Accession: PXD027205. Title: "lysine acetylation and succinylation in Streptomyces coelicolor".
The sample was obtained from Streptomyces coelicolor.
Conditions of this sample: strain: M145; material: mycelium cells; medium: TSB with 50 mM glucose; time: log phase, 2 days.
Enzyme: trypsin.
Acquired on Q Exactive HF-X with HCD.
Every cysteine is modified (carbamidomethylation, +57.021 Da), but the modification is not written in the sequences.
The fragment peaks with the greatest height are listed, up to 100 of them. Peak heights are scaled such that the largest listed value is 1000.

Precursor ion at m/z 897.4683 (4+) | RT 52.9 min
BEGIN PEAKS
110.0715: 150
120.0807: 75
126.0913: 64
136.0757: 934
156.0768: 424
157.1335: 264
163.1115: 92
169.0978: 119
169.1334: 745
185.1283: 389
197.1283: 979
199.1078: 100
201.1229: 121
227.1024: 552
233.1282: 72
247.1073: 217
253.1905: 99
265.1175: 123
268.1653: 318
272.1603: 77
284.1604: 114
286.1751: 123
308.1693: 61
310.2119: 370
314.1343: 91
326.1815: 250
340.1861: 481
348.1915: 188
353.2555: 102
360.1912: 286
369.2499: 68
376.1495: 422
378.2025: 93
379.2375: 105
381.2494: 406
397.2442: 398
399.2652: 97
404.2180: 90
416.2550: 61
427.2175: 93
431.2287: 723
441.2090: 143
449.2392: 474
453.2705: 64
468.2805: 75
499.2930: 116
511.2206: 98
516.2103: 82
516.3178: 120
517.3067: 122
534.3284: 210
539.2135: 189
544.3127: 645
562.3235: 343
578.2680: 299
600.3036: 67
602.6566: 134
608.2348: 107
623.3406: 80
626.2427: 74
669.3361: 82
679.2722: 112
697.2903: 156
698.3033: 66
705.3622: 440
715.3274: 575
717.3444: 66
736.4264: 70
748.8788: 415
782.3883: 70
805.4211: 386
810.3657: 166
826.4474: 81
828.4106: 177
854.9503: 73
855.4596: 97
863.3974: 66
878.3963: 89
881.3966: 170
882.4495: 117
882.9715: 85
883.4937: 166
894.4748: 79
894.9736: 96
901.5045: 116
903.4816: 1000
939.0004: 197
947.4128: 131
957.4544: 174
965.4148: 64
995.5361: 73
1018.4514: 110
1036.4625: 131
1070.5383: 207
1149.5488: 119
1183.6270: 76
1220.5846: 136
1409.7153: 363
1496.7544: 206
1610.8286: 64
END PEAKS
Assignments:
y1: 156.0768
y2: 326.1815
y3: 441.2090
y4: 578.2680
y5: 715.3274
y6: 828.4106
y7: 957.4544
y8: 1070.5383
y9: 1183.6270
y11: 1409.7153
y11^2+: 705.3622
y12: 1496.7544
y12^2+: 748.8788
y13^2+: 805.4211
y14^2+: 854.9503
y15^2+: 903.4816
y15^3+: 602.6566
y16^2+: 939.0004
y17^2+: 995.5361
b2: 185.1283
b3: 348.1915
b4: 449.2392
b5: 562.3235
b8: 901.5045
y2-18: 308.1693
y5-17: 698.3033
y15-18^2+: 894.4748
y15-17^2+: 894.9736
b4-18: 431.2287
b5-18: 544.3127
b8-18: 883.4937
a2: 157.1335
a5: 534.3284
AP internal: 169.0978
PV-28 internal: 169.1334
PV internal: 197.1283
PE-28 internal: 199.1078
IS internal: 201.1229
PE internal: 227.1024
YT-18 internal: 247.1073
YT internal: 265.1175
APV internal: 268.1653
SAL internal: 272.1603
PVI internal: 310.2119
SPE internal: 314.1343
LPE internal: 340.1861
LYT-18 internal: 360.1912
PYD internal: 376.1495
LYT internal: 378.2025
LAPV internal: 381.2494
PVIS internal: 397.2442
ISPE internal: 427.2175
LPEL internal: 453.2705
PYDY internal: 539.2135
PELPY internal: 600.3036
PVISPE internal: 623.3406
PYDYS internal: 626.2427
imm H: 110.0715
imm K(ac)-17: 126.0913
imm Y: 136.0757
y14^2+ iso1: 855.4596
Assignment: ALYTLPELPYDYSALAPVISPEIIELHHDK[+42.0106]H
How sure: almost certain
Formula: C168H252N38O49
Monoisotopic mass: 3585.8395 Da
Explained intensity: 81%
Cleavages seen: 21 of 30
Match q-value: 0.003
Protein match: Superoxide dismutase (sodF2, Q7AKR0)
Protein's organism: Streptomyces coelicolor
Cleavage: one end was not made by the enzyme
Order not fixed by the main ion series: A1-L2, P6-L8, P9-A14, P21-E22